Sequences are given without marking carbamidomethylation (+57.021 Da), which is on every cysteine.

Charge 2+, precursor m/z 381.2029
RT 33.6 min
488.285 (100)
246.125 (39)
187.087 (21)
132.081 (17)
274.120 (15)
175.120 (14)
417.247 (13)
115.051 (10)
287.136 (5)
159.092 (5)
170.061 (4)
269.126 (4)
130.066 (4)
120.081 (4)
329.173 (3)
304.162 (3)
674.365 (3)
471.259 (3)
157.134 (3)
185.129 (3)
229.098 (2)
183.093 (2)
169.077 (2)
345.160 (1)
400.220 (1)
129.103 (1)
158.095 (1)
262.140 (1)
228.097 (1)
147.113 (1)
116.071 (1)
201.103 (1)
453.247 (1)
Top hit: SWALER
Confidence: confident, 99%
Competing matches: none
PTMs: none; Precursor mass error: +5.8 ppm; Matched intensity: 73%; Bonds covered: 5 of 5; Protein match: Immunoglobulin-like domain-containing receptor 1 (ILDR1, Q86SU0); Observed mass: 760.391 Da
Fragment annotation: 175.120 [y1]; 304.162 [y2]; 417.247 [y3]; 488.285 [y4]; 674.365 [y5]; 274.120 [b2]; 345.160 [b3]; 158.095 [y1-NH3]; 287.136 [y2-NH3]; 400.220 [y3-NH3]; 471.259 [y4-NH3]; 329.173 [y5-NH3^2+]; 246.125 [a2]; 157.134 [internal AL-CO]; 185.129 [internal AL]; 159.092 [immonium W]

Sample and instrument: Material from Homo sapiens was analysed. Proteins were cut into peptides with trypsin. The spectra were recorded with HCD fragmentation.